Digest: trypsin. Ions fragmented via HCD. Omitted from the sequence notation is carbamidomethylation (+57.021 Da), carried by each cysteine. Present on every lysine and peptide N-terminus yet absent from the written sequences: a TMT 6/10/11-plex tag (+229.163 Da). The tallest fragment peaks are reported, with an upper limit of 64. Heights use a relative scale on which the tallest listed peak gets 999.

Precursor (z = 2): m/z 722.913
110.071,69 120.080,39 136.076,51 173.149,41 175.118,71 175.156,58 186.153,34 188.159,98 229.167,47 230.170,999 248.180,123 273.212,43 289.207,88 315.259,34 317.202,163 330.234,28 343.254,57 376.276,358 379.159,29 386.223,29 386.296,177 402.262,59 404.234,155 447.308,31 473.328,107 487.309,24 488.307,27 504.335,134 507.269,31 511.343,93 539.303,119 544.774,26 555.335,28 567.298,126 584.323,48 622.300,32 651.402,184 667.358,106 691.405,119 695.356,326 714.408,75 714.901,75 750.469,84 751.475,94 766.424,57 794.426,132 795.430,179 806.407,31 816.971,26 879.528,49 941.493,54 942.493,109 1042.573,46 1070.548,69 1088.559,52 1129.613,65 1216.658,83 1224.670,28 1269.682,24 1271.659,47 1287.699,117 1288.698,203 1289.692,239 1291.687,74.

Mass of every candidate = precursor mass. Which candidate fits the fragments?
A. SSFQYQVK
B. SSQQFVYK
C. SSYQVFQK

The answer is C, SSYQVFQK.

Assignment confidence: 0.99
Ion assignments: tag ion at 230.170, y1 at 376.276, b4 at 695.356, y3 at 651.402, b1 at 317.202, b2 at 404.234, y2 at 504.335, b5 at 794.426, b3 at 567.298, a3 at 539.303, a4 at 667.358, a1 at 289.207, y4 at 750.469, a5 at 766.424, b6 at 941.493, immonium Y at 136.076, immonium F at 120.080, b2-H2O at 386.223, internal-SYQ at 379.159, y2-NH3 at 487.309